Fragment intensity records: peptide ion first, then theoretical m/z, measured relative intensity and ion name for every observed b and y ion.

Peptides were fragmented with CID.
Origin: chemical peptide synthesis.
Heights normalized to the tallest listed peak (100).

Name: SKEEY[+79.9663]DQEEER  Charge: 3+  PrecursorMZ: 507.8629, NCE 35
BEGIN PEAKS
175.12:10.0 y1
216.13:17.0 b2
217.11:3.0 y3^2+
281.63:3.0 y4^2+
304.16:29.0 y2
345.18:16.0 b3
359.13:12.0 b5^2+
403.17:11.0 y6^2+
416.64:45.0 b6^2+
433.20:100.0 y3
474.22:31.0 b4
480.67:84.0 b7^2+
524.68:7.0 y7^2+
545.19:44.0 b8^2+
562.25:87.0 y4
589.21:2.0 y8^2+
609.71:14.0 b9^2+
653.73:9.0 y9^2+
674.23:11.0 b10^2+
690.31:6.0 y5
717.25:23.0 b5
717.77:8.0 y10^2+
805.33:2.0 y6
832.28:21.0 b6
960.33:8.0 b7
1089.38:1.0 b8
END PEAKS

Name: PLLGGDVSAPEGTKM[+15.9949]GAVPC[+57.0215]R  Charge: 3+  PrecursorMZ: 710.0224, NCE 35
BEGIN PEAKS
211.14:4.0 b2
324.23:4.0 b3
432.20:12.0 y3
531.27:2.0 y4
553.30:7.0 b6
602.31:1.0 y5
652.37:5.0 b7
659.33:12.0 y6
661.85:2.0 b14^2+
695.33:7.0 y13^2+
739.40:19.0 b8
788.38:15.0 y15^2+
806.36:5.0 y7
810.44:4.0 b9
845.90:6.0 y16^2+
848.93:2.0 b18^2+
874.41:16.0 y17^2+
902.92:61.0 y18^2+
959.46:100.0 y19^2+
1016.00:8.0 y20^2+
1036.53:2.0 b11
1318.62:2.0 y12
1322.70:1.0 b14
END PEAKS

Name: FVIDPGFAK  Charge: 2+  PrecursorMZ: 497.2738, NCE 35
BEGIN PEAKS
247.14:36.0 b2
360.23:4.0 b3
374.21:1.0 y7^2+
475.26:9.0 b4
519.29:20.0 y5
634.32:16.0 y6
747.40:100.0 y7
846.47:2.0 y8
847.43:1.0 b8
END PEAKS

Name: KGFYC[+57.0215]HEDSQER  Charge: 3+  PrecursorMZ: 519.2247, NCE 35
BEGIN PEAKS
175.12:3.0 y1
304.16:2.0 y2
397.18:7.0 b6^2+
432.22:2.0 y3
450.69:8.0 y7^2+
461.70:12.0 b7^2+
496.26:2.0 b4
530.71:3.0 y8^2+
612.24:8.0 y9^2+
626.76:2.0 b10^2+
634.28:18.0 y5
656.29:3.0 b5
685.78:20.0 y10^2+
691.28:5.0 b11^2+
714.29:100.0 y11^2+
763.32:14.0 y6
793.35:4.0 b6
900.38:3.0 y7
END PEAKS

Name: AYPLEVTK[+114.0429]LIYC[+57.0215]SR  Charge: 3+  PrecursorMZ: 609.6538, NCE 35
BEGIN PEAKS
235.11:10.4 b2
422.18:4.2 y3
565.32:2.1 b9^2+
577.80:2.1 y8^2+
585.24:22.9 y4
673.36:6.2 b6
691.86:4.2 y10^2+
698.33:6.2 y5
748.40:4.2 y11^2+
783.41:6.2 b12^2+
796.93:100.0 y12^2+
END PEAKS

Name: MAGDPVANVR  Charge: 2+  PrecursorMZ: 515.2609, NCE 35
BEGIN PEAKS
175.12:7.0 y1
203.08:13.0 b2
260.11:4.0 b3
274.19:2.0 y2
328.20:9.0 y6^2+
375.13:62.0 b4
388.23:4.0 y3
449.74:6.0 y9^2+
459.27:6.0 y4
472.19:2.0 b5
558.34:3.0 y5
571.25:4.0 b6
642.29:3.0 b7
655.39:100.0 y6
756.33:1.0 b8
770.42:4.0 y7
827.44:32.0 y8
855.40:2.0 b9
898.47:7.0 y9
END PEAKS

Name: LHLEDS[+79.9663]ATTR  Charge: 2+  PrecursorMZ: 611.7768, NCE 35
BEGIN PEAKS
175.12:6.0 y1
251.15:100.0 b2
276.17:12.0 y2
304.66:1.0 b5^2+
308.13:3.0 y5^2+
364.23:49.0 b3
365.64:8.0 y6^2+
377.21:8.0 y3
430.16:5.0 y7^2+
448.25:25.0 y4
474.20:9.0 b8^2+
486.71:3.0 y8^2+
493.28:20.0 b4
524.72:11.0 b9^2+
555.23:52.0 y9^2+
615.25:2.0 y5
730.28:14.0 y6
775.30:4.0 b6
846.34:11.0 b7
859.32:10.0 y7
947.39:5.0 b8
972.40:95.0 y8
1048.43:7.0 b9
END PEAKS

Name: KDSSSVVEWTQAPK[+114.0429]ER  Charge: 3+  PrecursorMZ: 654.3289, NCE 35
BEGIN PEAKS
244.13:1.0 b2
304.16:3.0 y2
322.18:23.0 y4^2+
357.70:11.0 y5^2+
416.71:2.0 b8^2+
421.73:2.0 y6^2+
472.25:10.0 y7^2+
505.23:2.0 b5
509.75:3.0 b9^2+
546.30:6.0 y3
560.27:11.0 b10^2+
565.29:13.0 y8^2+
604.29:13.0 b6
624.30:7.0 b11^2+
629.81:7.0 y9^2+
643.35:100.0 y4
679.35:2.0 y10^2+
703.36:12.0 b7
708.34:1.0 b13^2+
714.39:41.0 y5
815.91:1.0 y13^2+
829.41:3.0 b14^2+
832.40:20.0 b8
842.45:25.0 y6
859.43:4.0 y14^2+
893.93:4.0 b15^2+
916.94:14.0 y15^2+
943.50:10.0 y7
1018.48:9.0 b9
1119.53:4.0 b10
1129.57:2.0 y8
1247.59:2.0 b11
1318.63:5.0 b12
END PEAKS

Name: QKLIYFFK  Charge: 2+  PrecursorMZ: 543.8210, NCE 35
BEGIN PEAKS
257.16:2.0 b2
294.18:10.0 y2
370.24:5.0 b3
415.74:1.0 y6^2+
441.25:23.0 y3
479.79:5.0 y7^2+
483.33:3.0 b4
604.31:100.0 y4
646.39:2.0 b5
717.40:36.0 y5
793.46:2.0 b6
830.48:76.0 y6
940.53:5.0 b7
958.58:1.0 y7
END PEAKS

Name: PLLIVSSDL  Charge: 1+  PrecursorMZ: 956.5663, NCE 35
BEGIN PEAKS
324.23:17.0 b3
421.19:2.0 y4
437.31:32.0 b4
520.26:6.0 y5
536.38:47.0 b5
623.41:21.0 b6
633.35:9.0 y6
710.44:11.0 b7
746.43:5.0 y7
825.47:100.0 b8
END PEAKS

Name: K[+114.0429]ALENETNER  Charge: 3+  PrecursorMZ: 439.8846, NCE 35
BEGIN PEAKS
175.12:3.0 y1
209.61:2.0 y3^2+
214.14:1.0 b3^2+
260.13:20.0 y4^2+
278.66:4.0 b4^2+
304.16:8.0 y2
314.18:9.0 b2
324.65:3.0 y5^2+
335.68:11.0 b5^2+
381.67:12.0 y6^2+
400.20:100.0 b6^2+
418.20:65.0 y3
427.27:16.0 b3
450.72:17.0 b7^2+
502.74:6.0 y8^2+
507.75:4.0 b8^2+
519.25:83.0 y4
538.25:3.0 y9^2+
556.31:20.0 b4
572.27:3.0 b9^2+
648.29:5.0 y5
670.35:10.0 b5
762.34:1.0 y6
799.39:9.0 b6
END PEAKS

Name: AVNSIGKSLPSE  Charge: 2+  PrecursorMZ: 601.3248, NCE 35
BEGIN PEAKS
235.09:6.0 y2
285.16:3.0 b3
332.15:75.0 y3
372.19:6.0 b4
435.76:1.0 b9^2+
445.23:5.0 y4
459.25:2.0 y9^2+
484.28:7.0 b10^2+
485.27:21.0 b5
516.27:13.0 y10^2+
527.80:5.0 b11^2+
532.26:4.0 y5
542.29:4.0 b6
565.81:7.0 y11^2+
660.36:6.0 y6
670.39:5.0 b7
717.38:77.0 y7
757.42:5.0 b8
830.46:11.0 y8
870.50:100.0 b9
917.49:6.0 y9
1031.54:5.0 y10
1054.59:4.0 b11
END PEAKS

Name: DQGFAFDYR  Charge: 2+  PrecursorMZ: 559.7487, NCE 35
BEGIN PEAKS
175.12:2.0 y1
244.09:26.0 b2
301.11:14.0 b3
338.18:27.0 y2
448.18:23.0 b4
453.21:18.0 y3
502.24:12.0 y8^2+
519.22:19.0 b5
600.28:43.0 y4
666.29:8.0 b6
671.31:81.0 y5
781.32:17.0 b7
818.38:17.0 y6
875.40:100.0 y7
944.38:2.0 b8
END PEAKS